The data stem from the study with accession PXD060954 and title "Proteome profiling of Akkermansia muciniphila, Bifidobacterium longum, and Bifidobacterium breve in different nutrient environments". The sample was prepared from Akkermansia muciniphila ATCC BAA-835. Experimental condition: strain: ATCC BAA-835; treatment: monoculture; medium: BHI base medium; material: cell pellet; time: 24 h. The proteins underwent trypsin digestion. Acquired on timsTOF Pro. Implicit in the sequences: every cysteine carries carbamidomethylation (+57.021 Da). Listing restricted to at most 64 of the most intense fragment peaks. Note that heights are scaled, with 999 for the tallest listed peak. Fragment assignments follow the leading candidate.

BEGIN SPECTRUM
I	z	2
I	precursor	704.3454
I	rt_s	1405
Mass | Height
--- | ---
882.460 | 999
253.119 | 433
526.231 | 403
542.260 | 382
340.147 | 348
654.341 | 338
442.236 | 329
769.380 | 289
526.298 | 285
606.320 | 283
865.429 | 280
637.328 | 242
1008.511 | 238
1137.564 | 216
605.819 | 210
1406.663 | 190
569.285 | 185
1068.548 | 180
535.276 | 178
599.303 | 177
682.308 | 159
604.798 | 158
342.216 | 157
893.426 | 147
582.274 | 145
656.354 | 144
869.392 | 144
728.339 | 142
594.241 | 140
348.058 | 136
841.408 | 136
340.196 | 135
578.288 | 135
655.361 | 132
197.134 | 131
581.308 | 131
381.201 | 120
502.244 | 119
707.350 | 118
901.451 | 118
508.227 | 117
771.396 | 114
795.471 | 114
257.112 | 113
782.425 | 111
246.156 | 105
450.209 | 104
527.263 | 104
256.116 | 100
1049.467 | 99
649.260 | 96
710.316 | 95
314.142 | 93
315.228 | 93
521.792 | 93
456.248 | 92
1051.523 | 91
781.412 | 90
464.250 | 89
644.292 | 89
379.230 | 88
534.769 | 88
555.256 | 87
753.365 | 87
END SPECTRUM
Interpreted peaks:
253.119  y2
340.147  y3
508.227  y4-H2O
526.231  y4
526.298  b5
637.328  b6-NH3
769.380  b7
865.429  b8-NH3
882.460  b8
1049.467  y9-H2O
1051.523  b9-NH3
1068.548  b9
1137.564  b10-H2O
Match: NLLGQQDLWSAY
Match confidence: 0.85
Formula: C64H94N16O20 | Precursor error: -4.8 ppm | Intensity explained: 35% | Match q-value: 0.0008 | Protein match: Prepilin-type N-terminal cleavage/methylation domain-containing protein (Amuc_1525, B2ULF9) | Taxon: Akkermansia muciniphila | Specificity: one end was not made by the enzyme | Order not shown by the fragments: N1-Q5, Q6-D7, A11-Y12